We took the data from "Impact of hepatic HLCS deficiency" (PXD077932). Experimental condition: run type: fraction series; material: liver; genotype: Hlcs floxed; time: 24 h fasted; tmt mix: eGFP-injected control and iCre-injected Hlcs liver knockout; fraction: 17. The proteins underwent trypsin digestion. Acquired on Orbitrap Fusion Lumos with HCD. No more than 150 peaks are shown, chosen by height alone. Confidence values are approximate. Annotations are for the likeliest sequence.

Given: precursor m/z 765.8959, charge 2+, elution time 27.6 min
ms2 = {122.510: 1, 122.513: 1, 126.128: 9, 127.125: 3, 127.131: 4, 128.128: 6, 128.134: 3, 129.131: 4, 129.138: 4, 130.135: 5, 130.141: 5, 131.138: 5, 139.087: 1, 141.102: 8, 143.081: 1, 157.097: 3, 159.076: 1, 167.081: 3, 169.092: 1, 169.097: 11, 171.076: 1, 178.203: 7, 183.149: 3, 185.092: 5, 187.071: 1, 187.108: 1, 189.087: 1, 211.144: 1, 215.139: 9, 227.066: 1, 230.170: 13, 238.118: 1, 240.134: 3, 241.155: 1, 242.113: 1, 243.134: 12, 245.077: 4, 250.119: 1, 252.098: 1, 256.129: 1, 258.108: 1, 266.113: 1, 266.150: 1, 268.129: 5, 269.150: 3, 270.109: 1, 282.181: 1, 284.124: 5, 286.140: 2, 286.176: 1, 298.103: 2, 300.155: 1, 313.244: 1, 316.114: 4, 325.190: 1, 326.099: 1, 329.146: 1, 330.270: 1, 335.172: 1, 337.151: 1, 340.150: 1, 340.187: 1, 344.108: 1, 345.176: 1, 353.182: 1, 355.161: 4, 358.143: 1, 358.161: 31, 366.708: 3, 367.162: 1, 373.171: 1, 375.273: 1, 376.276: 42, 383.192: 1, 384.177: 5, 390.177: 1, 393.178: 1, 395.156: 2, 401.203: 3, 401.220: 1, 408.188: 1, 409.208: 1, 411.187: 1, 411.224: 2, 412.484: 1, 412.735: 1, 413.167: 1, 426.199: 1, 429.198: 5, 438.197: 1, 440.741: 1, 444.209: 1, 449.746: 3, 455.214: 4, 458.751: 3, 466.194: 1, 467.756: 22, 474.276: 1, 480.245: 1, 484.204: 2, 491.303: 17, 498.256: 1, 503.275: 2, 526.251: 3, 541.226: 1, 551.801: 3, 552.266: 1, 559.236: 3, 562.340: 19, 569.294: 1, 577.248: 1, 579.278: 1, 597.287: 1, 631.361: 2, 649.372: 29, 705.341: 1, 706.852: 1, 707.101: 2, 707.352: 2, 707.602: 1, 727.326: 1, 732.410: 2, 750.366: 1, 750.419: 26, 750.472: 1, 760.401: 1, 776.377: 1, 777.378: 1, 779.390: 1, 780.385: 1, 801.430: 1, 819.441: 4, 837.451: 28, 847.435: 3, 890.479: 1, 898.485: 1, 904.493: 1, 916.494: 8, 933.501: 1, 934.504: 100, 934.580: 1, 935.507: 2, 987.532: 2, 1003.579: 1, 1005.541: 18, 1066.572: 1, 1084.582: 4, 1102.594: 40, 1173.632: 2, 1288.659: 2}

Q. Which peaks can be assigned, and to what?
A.
y1 +K(tmt)	376.28
y2 +D	491.30
y3 +A	562.34
y4 +S	649.37
y5 +T	750.42
y6 +S	837.45
y7 +P	934.50
y7 2+	467.76
y8 +A	1005.54
y8 2+	503.28
y9 +P	1102.59
y9 2+	551.80
y10 +A	1173.63
y11 +D	1288.66
b2 +IE	243.13
b3 +D	358.16
b4 +A	429.20
b5 +P	526.25
b6 +A	597.29
y2-NH3	474.28
y4-H2O	631.36
y5-H2O	732.41
y6-H2O	819.44
y7-H2O	916.49
y7-H2O 2+	458.75
y8-H2O	987.53
y9-H2O	1084.58
b3-H2O	340.15
b4-H2O	411.19
b6-H2O	579.28
a2	215.14
a4	401.20
a5	498.26
a6	569.29
internal-AP-CO	141.10
internal-PS-CO	157.10
internal-SA	159.08
internal-PS-H2O	167.08
internal-AP	169.10
internal-ST-H2O	171.08
internal-PS	185.09
internal-DA	187.07
internal-ST	189.09
internal-ED-H2O	227.07
internal-APS-H2O	238.12
internal-APA	240.13
internal-ED	245.08
internal-APS	256.13
internal-PAP	266.15
internal-PST-H2O	268.13
internal-DAP	284.12
internal-PST	286.14
internal-EDA-H2O	298.10
internal-EDA	316.11
internal-PAPS	353.18
internal-DAPA	355.16
internal-PSTS	373.17
internal-EDAP	413.17
internal-PSTSA	444.21
internal-PSTSAD	559.24
intact tag	230.17
tag reporter	126.13
tag reporter	127.13
tag reporter	127.13
tag reporter	128.13
tag reporter	128.13
tag reporter	129.13
tag reporter	129.14
tag reporter	130.14
tag reporter	130.14
tag reporter	131.14
y7 13C	935.51

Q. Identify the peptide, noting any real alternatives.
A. IEDAPAPSTSADK(tmt)
Chance of being right: 0.99

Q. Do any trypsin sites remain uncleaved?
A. It has none.

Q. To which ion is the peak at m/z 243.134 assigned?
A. For m/z 243.134, the assignment is b2: the first 2 residues (IE), charge 1+.